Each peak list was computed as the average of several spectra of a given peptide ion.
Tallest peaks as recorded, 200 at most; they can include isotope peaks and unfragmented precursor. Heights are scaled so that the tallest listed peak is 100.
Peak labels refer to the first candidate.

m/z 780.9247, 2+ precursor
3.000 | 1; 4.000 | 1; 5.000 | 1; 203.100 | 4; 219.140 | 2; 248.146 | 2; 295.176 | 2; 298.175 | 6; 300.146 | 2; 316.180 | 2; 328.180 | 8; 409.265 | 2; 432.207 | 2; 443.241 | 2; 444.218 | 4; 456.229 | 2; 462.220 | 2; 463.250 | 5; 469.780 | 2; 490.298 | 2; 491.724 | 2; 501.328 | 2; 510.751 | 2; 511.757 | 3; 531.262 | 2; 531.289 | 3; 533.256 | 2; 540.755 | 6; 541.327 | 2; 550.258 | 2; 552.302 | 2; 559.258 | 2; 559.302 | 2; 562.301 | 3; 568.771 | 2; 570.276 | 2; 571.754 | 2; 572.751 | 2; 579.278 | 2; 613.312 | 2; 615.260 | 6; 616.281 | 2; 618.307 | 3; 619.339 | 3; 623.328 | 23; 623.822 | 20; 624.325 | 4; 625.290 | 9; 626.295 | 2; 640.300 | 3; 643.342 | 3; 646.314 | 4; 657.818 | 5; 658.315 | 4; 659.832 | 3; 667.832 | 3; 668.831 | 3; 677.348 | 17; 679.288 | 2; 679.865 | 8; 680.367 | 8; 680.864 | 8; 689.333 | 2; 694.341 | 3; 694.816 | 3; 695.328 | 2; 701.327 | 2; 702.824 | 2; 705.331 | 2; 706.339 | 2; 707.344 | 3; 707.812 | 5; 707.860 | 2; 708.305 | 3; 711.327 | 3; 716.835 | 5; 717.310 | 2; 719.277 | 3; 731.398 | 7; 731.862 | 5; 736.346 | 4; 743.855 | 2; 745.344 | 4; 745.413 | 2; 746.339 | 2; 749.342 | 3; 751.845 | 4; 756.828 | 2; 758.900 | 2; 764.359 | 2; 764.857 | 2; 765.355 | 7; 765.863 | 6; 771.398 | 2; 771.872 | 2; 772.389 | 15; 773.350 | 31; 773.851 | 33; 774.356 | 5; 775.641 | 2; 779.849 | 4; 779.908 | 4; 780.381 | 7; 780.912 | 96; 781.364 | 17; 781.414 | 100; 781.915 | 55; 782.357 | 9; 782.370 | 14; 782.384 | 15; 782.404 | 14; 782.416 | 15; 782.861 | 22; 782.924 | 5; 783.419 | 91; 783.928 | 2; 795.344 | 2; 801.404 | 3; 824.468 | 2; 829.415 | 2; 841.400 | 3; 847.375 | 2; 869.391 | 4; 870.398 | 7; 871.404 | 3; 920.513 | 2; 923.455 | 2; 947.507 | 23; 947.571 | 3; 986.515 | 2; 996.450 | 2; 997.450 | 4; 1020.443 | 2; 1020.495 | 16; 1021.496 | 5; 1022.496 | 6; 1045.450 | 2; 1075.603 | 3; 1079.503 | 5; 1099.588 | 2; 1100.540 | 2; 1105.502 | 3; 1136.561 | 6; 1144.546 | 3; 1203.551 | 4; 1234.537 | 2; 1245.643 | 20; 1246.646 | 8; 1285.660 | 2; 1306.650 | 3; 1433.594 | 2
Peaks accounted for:
203.100 → b2
298.175 → b3-H2O
316.180 → b3
444.218 → y3-H2O
462.220 → y3
510.751 → y8^2
541.327 → b5
623.328 → y10^2
623.822 → y10^2 13C
624.325 → y10^2 13C2
625.290 → y4
626.295 → y4 13C
643.342 → b11^2
679.865 → y11^2
680.367 → y11^2 13C
680.864 → y11^2 13C2
707.860 → b12^2
772.389 → prec-NH3^2
780.912 → prec^2
781.414 → prec^2 13C
781.915 → prec^2 13C2
923.455 → y7
1020.495 → y8
1021.496 → y8 13C
1022.496 → y8 13C2
1099.588 → b10
1245.643 → y10
1246.646 → y10 13C
1285.660 → b11
Suggested sequence: TTIPKPQGIYWEK
Est. probability: 0.99
Other possibilities: -
Chemical formula: C74H113N17O20; Calculated mass: 1559.8348 Da; Residues the ladder does not order: P4-K5, Q7-I9

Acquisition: Sampled organism(s): Zea mays. Tandem mass spectra were obtained by CID.